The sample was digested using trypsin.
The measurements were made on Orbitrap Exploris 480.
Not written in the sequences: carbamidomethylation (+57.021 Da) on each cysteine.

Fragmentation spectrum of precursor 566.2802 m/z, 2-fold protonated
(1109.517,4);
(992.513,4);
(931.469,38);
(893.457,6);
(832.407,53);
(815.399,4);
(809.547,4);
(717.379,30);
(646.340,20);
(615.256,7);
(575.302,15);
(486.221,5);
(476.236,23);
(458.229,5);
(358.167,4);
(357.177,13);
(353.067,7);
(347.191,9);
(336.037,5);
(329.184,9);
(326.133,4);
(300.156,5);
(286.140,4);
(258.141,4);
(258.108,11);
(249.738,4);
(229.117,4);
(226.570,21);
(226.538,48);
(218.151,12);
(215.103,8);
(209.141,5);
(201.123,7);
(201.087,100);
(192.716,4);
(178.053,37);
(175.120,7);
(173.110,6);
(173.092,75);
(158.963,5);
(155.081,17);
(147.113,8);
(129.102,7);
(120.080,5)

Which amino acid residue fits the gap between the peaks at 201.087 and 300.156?
gap=99.069; residue=valine (V); residue mass=99.068

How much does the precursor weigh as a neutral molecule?
A neutral mass of 1130.546 Da follows from (m/z − 1.00728) × 2.

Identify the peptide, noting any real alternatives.
AEVDAAVEEAK (confidence 0.99)

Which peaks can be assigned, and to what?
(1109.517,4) [unassigned];
(992.513,4) [unassigned];
(931.469,38) [y9];
(893.457,6) [unassigned];
(832.407,53) [y8];
(815.399,4) [unassigned];
(809.547,4) [unassigned];
(717.379,30) [y7];
(646.340,20) [y6];
(615.256,7) [unassigned];
(575.302,15) [y5];
(486.221,5) [b5];
(476.236,23) [y4];
(458.229,5) [y4-H2O];
(358.167,4) [unassigned];
(357.177,13) [int. VDAA];
(353.067,7) [unassigned];
(347.191,9) [y3];
(336.037,5) [unassigned];
(329.184,9) [y3-H2O];
(326.133,4) [unassigned];
(300.156,5) [b3];
(286.140,4) [int. VDA];
(258.141,4) [unassigned];
(258.108,11) [int. DAA];
(249.738,4) [unassigned];
(229.117,4) [int. EV];
(226.570,21) [unassigned];
(226.538,48) [unassigned];
(218.151,12) [y2];
(215.103,8) [int. VD];
(209.141,5) [unassigned];
(201.123,7) [y2-NH3];
(201.087,100) [b2];
(192.716,4) [unassigned];
(178.053,37) [unassigned];
(175.120,7) [unassigned];
(173.110,6) [unassigned];
(173.092,75) [a2];
(158.963,5) [unassigned];
(155.081,17) [unassigned];
(147.113,8) [y1];
(129.102,7) [y1-H2O];
(120.080,5) [unassigned]

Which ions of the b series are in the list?
b2, b3 and b5.